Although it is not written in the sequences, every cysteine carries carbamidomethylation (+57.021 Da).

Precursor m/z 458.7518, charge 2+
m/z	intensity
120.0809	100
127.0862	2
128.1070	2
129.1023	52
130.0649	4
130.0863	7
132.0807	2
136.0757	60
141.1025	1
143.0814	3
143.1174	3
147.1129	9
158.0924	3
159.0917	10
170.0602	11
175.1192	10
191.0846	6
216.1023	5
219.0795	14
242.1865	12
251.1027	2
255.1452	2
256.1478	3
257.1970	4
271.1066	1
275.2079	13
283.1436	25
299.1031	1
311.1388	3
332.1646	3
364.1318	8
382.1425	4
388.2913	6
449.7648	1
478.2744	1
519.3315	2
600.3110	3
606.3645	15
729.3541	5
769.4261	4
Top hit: FYSMLKK 99%
Modified residues: none
Calculated mass: 915.4888 Da
Bond coverage: 6 of 6
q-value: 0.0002
Protein: Oligopeptidase F (pepF, Q73JD6)
Residues: 312-318
Taxon: Treponema denticola
Measured neutral mass: 915.489 Da
Residues whose order the peaks leave open: none
Annotation: 120.0809 Imm-F; 129.1023 y1-H2O; 130.0863 y1-NH3; 136.0757 Imm-Y; 147.1129 y1; 191.0846 SM-CO internal; 219.0795 SM internal; 242.1865 LK internal; 251.1027 YS internal; 257.1970 y2-H2O; 275.2079 y2; 283.1436 a2; 311.1388 b2; 332.1646 SML internal; 364.1318 YSM-H2O internal; 382.1425 YSM internal; 388.2913 y3; 519.3315 y4; 606.3645 y5; 769.4261 y6

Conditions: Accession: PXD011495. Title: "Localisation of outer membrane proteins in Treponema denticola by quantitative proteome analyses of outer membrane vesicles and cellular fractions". Taxon: Treponema denticola ATCC 35405. Label-free proteomics of Treponema denticola outer membrane vesicles and cellular fractions to localise outer membrane proteins and lipoproteins. Whole cell samples are compared with other fractions across replicates. Sample conditions: strain: ATCC 35405. The peptides result from digestion with trypsin. Measured on Q Exactive.